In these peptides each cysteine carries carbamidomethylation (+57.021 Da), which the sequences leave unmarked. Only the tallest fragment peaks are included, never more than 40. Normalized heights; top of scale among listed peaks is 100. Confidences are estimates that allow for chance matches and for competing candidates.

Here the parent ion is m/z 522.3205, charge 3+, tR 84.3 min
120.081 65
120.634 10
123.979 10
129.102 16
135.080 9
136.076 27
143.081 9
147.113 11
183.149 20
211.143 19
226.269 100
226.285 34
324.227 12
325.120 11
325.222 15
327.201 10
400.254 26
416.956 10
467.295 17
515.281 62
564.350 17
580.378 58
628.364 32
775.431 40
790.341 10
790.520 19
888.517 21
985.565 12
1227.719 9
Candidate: AGKPILPLFIN(deam)GPVK
ID confidence: secure
Alternative assignments: n/a
Modified residues: deamidation on N11 | Explained intensity: 63% | Backbone bonds with an ion: 8 of 14 | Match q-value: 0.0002 | Protein's organism: Chlamydomonas reinhardtii | Observed mass: 1563.940 Da | Order not fixed by the main ion series: A1-I5, G12-V14
Assignments: 120.081 is b3-H2O++, 129.102 is y1-H2O, 147.113 is y1, 183.149 is int(PI-CO), 211.143 is int(PI), 324.227 is int(PIL), 325.222 is y3-H2O, 400.254 is y4, 467.295 is b5, 515.281 is y5, 580.378 is b6, 628.364 is y6, 775.431 is y7, 790.520 is b8, 888.517 is y8, 985.565 is y9

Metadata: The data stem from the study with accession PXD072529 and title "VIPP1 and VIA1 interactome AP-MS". The study covers Synechocystis sp. PCC 6803 and Chlamydomonas reinhardtii. Conditions of this sample: extract: co-immunoprecipitation eluate, in-gel trypsin digest. Digestion was done with trypsin. For these spectra the fragmentation method was HCD.